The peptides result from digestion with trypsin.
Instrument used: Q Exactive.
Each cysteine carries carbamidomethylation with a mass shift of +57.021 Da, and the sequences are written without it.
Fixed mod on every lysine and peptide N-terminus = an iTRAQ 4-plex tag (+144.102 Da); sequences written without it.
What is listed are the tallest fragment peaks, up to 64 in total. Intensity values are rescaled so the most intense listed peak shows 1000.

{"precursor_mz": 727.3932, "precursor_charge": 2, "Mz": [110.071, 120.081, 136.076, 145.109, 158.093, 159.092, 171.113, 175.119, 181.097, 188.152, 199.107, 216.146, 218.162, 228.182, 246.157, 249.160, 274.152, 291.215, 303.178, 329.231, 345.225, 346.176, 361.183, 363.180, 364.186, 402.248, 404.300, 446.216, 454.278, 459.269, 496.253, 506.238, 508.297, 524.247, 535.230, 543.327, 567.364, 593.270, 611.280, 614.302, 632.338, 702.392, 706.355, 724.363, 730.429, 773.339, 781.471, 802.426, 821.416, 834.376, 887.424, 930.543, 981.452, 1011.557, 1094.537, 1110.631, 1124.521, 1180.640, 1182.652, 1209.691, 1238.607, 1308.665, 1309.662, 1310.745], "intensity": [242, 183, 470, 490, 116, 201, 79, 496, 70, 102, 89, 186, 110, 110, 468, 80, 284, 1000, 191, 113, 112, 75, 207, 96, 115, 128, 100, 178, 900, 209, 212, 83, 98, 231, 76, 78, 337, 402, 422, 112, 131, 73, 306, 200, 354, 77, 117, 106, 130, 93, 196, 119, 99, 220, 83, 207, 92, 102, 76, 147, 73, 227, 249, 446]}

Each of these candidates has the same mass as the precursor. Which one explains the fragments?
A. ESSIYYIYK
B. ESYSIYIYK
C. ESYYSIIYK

B

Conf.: 99%
Matched peaks: Y immonium (136.076) | whole tag (145.109) | a1 (246.157) | b1 (274.152) | y1 (291.215) | YSI-H2O internal (346.176) | b2 (361.183) | YSI internal (364.186) | y2 (454.278) | a3 (496.253) | b3-H2O (506.238) | b3 (524.247) | y3 (567.364) | b4-H2O (593.270) | b4 (611.280) | b5-H2O (706.355) | b5 (724.363) | y4 (730.429) | b6 (887.424) | y6 (930.543) | y8 (1180.640)